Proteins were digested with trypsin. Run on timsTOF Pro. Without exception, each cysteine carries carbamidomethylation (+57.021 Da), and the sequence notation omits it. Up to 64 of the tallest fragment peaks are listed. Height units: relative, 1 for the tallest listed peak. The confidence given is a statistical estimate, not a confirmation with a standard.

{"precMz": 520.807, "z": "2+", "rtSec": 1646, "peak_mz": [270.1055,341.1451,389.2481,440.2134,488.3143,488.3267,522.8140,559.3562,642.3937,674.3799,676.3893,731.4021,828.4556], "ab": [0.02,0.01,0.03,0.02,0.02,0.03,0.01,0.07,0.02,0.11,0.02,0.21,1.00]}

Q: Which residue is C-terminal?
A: The residue is arginine (R).

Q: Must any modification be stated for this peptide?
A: No modification to report.

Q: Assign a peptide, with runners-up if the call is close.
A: IVPGDAVLTR
Certainty: 99%

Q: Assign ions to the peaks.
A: [(270.1055, "internal PGD"), (341.1451, "internal PGDA"), (389.2481, "y3"), (440.2134, "internal PGDAV"), (488.3143, "y4"), (559.3562, "y5"), (674.3799, "y6"), (731.4021, "y7"), (828.4556, "y8")]

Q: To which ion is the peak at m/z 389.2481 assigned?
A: The annotation at m/z 389.2481 is y3, which stands for the last 3 residues (LTR), charge 1+.

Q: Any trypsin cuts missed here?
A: No site was missed.